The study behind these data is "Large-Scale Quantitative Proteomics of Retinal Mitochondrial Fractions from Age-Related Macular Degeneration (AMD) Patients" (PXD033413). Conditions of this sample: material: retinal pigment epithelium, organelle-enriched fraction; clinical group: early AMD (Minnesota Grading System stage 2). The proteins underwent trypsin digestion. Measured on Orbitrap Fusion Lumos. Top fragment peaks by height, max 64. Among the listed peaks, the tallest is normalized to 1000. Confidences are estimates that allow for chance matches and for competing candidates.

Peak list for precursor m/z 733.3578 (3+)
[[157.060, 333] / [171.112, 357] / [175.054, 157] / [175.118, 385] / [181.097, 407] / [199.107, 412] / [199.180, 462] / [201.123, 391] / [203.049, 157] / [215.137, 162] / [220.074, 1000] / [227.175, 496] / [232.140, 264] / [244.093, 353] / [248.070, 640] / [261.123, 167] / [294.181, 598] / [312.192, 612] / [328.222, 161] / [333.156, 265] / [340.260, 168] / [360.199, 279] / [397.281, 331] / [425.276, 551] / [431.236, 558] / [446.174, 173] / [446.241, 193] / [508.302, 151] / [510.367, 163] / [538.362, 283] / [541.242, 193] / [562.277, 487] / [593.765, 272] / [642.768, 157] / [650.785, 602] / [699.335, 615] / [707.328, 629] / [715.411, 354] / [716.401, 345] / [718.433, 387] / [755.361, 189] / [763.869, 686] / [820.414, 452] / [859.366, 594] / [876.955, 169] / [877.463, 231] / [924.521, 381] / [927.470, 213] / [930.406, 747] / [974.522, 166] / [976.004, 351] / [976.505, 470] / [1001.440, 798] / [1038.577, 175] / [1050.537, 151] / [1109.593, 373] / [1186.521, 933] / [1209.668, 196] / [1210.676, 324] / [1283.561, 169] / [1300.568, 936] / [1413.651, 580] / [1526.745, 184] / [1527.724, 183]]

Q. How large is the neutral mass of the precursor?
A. Applying (m/z − 1.00728) × 3 yields 2197.052 Da.

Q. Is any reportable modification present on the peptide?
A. Yes, report carbamidomethylation on C1 and carbamidomethylation on C14.

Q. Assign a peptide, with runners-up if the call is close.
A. C(+57.02)SPTLLLLNGQAAC(+57.02)HMAQGR [very high, 99%]

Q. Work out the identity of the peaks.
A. 171.11 is internal PT-28, 175.12 is y1, 181.10 is internal PT-18, 199.11 is internal PT, 199.18 is internal LL-28, 215.14 is internal TL, 220.07 is a2, 227.18 is internal LL, 232.14 is y2, 248.07 is b2, 294.18 is internal PTL-18, 312.19 is internal PTL, 328.22 is internal TLL, 340.26 is internal LLL, 360.20 is y3, 425.28 is internal PTLL, 431.24 is y4, 446.17 is b4, 538.36 is internal PTLLL, 541.24 is b5-18, 562.28 is y5, 593.77 is y11^2+, 650.79 is y12^2+, 699.34 is y6, 707.33 is y13^2+, 755.36 is y14-17^2+, 763.87 is y14^2+, 820.41 is y15^2+, 859.37 is y7, 876.96 is y16^2+, 877.46 is y16^2+ isotope, 927.47 is y17^2+, 930.41 is y8, 976.00 is y18^2+, 976.51 is y18^2+ isotope, 1001.44 is y9, 1186.52 is y11, 1300.57 is y12, 1413.65 is y13, 1526.75 is y14

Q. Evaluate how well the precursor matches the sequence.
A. With a calculated m/z of 733.3591, the error comes to -1.8 ppm.

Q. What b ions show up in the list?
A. b2 and b4.

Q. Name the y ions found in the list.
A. y1, y2, y3, y4, y5, y6, y7, y8, y9, y11, y12, y13, y14, y15, y16, y17 and y18.

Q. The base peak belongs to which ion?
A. At m/z 220.074: a2, corresponding to the first 2 residues (CS), charge 1+, minus CO.